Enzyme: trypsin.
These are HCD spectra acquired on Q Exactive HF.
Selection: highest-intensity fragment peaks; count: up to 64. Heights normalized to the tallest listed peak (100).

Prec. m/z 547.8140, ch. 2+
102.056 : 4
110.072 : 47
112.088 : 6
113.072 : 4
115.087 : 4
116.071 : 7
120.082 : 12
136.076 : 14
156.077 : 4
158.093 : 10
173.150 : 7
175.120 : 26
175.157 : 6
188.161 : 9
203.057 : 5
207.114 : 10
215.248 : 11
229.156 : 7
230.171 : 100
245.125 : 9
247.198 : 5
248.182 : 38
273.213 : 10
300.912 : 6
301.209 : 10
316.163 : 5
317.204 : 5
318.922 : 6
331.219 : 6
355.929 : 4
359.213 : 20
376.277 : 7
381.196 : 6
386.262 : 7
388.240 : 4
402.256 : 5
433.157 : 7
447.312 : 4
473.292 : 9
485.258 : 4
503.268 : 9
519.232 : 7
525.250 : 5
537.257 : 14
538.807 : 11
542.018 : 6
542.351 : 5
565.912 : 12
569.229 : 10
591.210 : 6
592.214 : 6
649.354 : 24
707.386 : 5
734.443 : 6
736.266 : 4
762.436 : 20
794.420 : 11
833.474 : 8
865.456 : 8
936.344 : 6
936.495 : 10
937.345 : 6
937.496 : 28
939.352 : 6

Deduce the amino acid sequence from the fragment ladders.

Precursor m/z = 547.8140, charge = 2+, neutral mass = 1093.613 Da.

y ions read from the C-terminal end; the starting point is water plus a proton (19.018):
y1 175.120: +156.102 = R
y ion 707.386: +532.266 = a stretch that the mass alone does not identify
y ion 794.420: +87.034 = S
MH+ minus the last y ion: 300.20 = A with the terminal +229.16

b ladder from the N-terminus, baseline proton = 1.007:
b1 301.209: +300.202 = A with the terminal +229.16
b2 388.240: +87.031 = S
b ion 649.354: +261.114 = a gap that could be F + N
b ion 762.436: +113.082 = L/I
b ion 833.474: +71.038 = A
Subtract the last b ion from the whole peptide (MH+, less water): 243.14 = a gap that could be R + S

b 833.474 plus y 175.120 differs from the neutral mass plus two protons by 87.03 = S

Partial sequence: (tmt)-AS[gap 261.114]LASR. L = Leu or Ile.

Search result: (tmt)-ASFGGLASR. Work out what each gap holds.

Gap 261.114 -> FGG (261.111)
Peptide mass: 1093.608 Da (calculated).

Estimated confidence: confident
Peaks accounted for: 112.088 -> immonium R-NH3 | 120.082 -> immonium F | 158.093 -> y1-NH3 | 175.120 -> y1 | 230.171 -> tag ion | 245.125 -> y2-NH3 | 273.213 -> a1 | 301.209 -> b1 | 316.163 -> y3-NH3 | 388.240 -> b2 | 538.807 -> precursor-H2O^2 | 649.354 -> b5 | 707.386 -> y7 | 734.443 -> a6 | 762.436 -> b6 | 794.420 -> y8 | 833.474 -> b7